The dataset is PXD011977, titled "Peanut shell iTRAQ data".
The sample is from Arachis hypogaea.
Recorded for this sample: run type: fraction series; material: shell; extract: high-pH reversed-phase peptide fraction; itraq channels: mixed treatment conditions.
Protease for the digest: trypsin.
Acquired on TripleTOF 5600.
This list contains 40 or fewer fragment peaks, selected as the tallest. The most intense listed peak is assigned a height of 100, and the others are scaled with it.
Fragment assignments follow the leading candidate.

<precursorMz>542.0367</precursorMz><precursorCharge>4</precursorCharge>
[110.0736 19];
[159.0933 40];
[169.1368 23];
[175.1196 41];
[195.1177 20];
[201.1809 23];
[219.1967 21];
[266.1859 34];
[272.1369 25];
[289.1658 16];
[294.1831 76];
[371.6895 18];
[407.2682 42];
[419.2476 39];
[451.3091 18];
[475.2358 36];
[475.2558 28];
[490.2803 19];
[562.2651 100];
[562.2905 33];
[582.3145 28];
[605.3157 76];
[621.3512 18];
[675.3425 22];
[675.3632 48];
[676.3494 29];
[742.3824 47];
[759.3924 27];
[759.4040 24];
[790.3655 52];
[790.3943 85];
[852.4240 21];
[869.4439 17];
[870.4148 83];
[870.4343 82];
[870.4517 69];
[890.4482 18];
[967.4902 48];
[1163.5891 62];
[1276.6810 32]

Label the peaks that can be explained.
Imm-H 110.0736, Imm-W 159.0933, y1 175.1196, y2-NH3 272.1369, y2 289.1658, b4++ 371.6895, b1 419.2476, y3 475.2358, y4 562.2651, b8++ 582.3145, b3 605.3157, y5 675.3632, b4 742.3824, y6 790.3943, b5-H2O 852.4240, b5 870.4343, b6 967.4902, b8 1163.5891, b9 1276.6810

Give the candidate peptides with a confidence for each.
(itraq8)-NAN(deam)HQPPVLVDLSWNR [0.90] or (itraq8)-N(deam)ANHQPPVLVDLSWNR [0.10]

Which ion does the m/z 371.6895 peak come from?
The peak at m/z 371.6895 is assigned to b4++, which represents the first 4 residues (NANH), charge 2+.

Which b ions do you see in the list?
b1, b3, b4, b5, b6, b8 and b9.